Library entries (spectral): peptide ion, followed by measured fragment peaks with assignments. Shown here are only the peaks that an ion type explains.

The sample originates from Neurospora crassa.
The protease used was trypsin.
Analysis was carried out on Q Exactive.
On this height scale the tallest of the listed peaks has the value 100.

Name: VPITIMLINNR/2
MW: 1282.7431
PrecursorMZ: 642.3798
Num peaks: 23
169.13 41 a_2
175.12 28 y_1
183.15 74 PI-CO internal
187.14 8 IT-CO internal
197.13 53 b_2
211.15 46 PI internal
215.14 13 IT internal
217.14 11 IM-CO internal
245.13 9 IM internal
294.18 21 PIT-H2O internal
310.21 12 b_3
312.19 24 PIT internal
346.18 8 TIM internal
386.18 8 y_3-NH3
393.25 15 b_4-H2O
403.21 9 y_3
411.26 8 b_4
516.29 17 y_4
629.37 32 y_5
760.41 65 y_6
873.50 36 y_7
974.55 100 y_8
1087.63 31 y_9
P(correct): 99%